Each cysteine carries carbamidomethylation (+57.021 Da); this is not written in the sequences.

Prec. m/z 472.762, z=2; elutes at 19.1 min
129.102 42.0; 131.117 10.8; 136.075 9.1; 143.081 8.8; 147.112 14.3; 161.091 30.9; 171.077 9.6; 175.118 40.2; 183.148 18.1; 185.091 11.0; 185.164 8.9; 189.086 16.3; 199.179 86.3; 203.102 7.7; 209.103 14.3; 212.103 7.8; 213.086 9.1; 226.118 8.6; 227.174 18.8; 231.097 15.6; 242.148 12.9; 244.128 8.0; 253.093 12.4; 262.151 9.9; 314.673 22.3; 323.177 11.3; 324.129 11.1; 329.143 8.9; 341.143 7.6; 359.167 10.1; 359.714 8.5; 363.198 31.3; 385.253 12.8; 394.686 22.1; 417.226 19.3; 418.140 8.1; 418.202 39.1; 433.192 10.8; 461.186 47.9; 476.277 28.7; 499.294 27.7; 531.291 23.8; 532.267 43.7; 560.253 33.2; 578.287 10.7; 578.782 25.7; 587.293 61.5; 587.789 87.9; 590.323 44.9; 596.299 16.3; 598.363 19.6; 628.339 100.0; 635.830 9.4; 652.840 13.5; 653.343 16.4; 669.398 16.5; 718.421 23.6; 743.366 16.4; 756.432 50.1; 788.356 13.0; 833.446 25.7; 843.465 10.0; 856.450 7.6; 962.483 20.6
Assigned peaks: a2 161.091, b2-H2O 171.077, y1 175.118, b2 189.086, b4-H2O 329.143, y3 385.253, y4 499.294, y5 598.363, y6 669.398, y7 756.432, y8 843.465
Best match: TSSAVNPLR [0.99]
Mods: none; Chemical formula: C39H69N13O14; Calculated mass: 943.5087 Da; Bonds covered: 7 of 8; Source protein: Conserved oligomeric Golgi complex subunit 6 (cogc-6, Q21270); Location: 7-15; Precursor neutral mass: 943.509 Da

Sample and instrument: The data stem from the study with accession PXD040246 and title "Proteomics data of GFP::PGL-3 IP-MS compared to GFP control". The sample was obtained from Caenorhabditis elegans. Conditions of this sample: material: embryos; treatment: heat stress (26 °C); extract: GFP-Trap immunoprecipitation. The protease used was trypsin. Instrument: Orbitrap Exploris 480 (fragmentation by HCD).